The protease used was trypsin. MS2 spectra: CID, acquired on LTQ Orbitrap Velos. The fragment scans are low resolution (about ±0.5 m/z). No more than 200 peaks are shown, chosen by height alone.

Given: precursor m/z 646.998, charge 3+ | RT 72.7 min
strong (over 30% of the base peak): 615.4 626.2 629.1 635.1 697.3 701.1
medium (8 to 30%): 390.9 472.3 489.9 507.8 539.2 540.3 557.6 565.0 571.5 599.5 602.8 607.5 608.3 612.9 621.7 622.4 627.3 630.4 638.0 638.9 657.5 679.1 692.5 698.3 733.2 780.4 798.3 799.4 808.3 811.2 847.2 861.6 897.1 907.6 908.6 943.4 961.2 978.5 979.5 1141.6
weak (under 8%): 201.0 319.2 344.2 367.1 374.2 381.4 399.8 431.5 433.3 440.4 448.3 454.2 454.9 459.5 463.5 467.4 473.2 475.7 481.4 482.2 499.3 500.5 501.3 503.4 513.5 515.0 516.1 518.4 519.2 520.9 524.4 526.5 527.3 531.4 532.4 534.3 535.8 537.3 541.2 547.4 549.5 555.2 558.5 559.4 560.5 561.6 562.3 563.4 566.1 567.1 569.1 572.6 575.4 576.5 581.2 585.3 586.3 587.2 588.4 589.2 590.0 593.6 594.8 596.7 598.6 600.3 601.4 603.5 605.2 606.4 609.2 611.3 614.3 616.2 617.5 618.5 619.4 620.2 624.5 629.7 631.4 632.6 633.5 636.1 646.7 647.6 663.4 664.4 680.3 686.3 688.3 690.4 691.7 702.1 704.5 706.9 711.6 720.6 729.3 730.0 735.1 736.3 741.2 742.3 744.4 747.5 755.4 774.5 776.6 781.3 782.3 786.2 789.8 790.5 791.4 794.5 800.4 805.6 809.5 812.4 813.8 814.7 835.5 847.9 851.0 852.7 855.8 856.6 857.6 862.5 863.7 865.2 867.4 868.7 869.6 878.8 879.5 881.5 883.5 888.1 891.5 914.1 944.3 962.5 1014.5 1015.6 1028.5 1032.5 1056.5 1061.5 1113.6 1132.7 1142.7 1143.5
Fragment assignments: y3 +TAK (319.2); y4 +Y (482.2); y5 +G (539.2); y6 +S (626.2); y7 +A (697.3); y8 +T (798.3); y10 +AY (1032.5); b7 (808.3); b8 +V (907.6); b9 +A (978.5); b9++ (489.9); b10 +Y (1141.6); b10++ (571.5); b11++ +T (621.7); b12++ +A (657.5); b13++ +S (701.1); b16++ +GYT (861.6); b17++ +A (897.1); y9-H2O (943.4); y9-H2O++ (472.3); y10-H2O++ (507.8); b11-H2O++ (612.9); a7 or y8-H2O (780.4); y5 isotope (540.3); y6 isotope (627.3); y7 isotope (698.3); y8 isotope (799.4); b7 isotope (809.5); b8 isotope (908.6); b9 isotope (979.5); b10 isotope (1142.7)
Proposed peptides:
1) DLDIHTIVAYTASGYTAK [99%]
PTMs: none
Chemical formula: C87H135N21O29
Matched intensity: 34%
Bonds covered: 11 of 17
Measured neutral mass: 1937.972 Da
Order not fixed by the main ion series: D1-I7